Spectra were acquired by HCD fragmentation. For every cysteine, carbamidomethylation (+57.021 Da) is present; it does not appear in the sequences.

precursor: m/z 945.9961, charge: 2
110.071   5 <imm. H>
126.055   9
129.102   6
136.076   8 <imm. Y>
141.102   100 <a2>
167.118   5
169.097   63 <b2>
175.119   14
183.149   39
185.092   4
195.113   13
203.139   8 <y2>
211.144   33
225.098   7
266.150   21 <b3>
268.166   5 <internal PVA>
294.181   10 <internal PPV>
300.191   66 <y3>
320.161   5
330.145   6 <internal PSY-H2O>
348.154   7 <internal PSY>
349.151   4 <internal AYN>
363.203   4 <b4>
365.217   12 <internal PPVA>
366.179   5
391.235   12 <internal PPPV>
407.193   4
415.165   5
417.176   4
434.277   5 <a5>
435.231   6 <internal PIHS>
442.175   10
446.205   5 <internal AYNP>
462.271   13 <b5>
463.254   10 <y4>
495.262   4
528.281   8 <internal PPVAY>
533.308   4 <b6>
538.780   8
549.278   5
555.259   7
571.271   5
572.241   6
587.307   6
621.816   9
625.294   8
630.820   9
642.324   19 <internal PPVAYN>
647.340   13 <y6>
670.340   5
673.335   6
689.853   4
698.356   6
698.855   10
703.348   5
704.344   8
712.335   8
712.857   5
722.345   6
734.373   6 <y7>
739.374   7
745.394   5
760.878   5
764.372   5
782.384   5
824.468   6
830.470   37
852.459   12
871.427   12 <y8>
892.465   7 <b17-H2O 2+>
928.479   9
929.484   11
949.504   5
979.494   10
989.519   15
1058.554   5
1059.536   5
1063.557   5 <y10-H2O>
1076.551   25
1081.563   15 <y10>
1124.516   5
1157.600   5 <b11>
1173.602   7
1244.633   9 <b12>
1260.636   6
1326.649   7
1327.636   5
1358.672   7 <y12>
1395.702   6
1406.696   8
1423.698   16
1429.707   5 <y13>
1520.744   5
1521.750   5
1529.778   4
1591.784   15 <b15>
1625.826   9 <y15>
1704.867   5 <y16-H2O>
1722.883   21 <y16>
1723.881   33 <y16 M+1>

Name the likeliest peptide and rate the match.
APPPVAYNPIHSPSYPLA
Confidence in the match: 0.99

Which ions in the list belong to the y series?
y2, y3, y4, y6, y7, y8, y10, y12, y13, y15 and y16.

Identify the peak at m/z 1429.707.
mz=1429.707; ion=y13; description=the last 13 residues (AYNPIHSPSYPLA), charge 1+

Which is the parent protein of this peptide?
Synaptopodin-2 (SYNPO2, Q9UMS6), residues 919 to 936.

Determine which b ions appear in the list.
b2, b3, b4, b5, b6, b11, b12 and b15.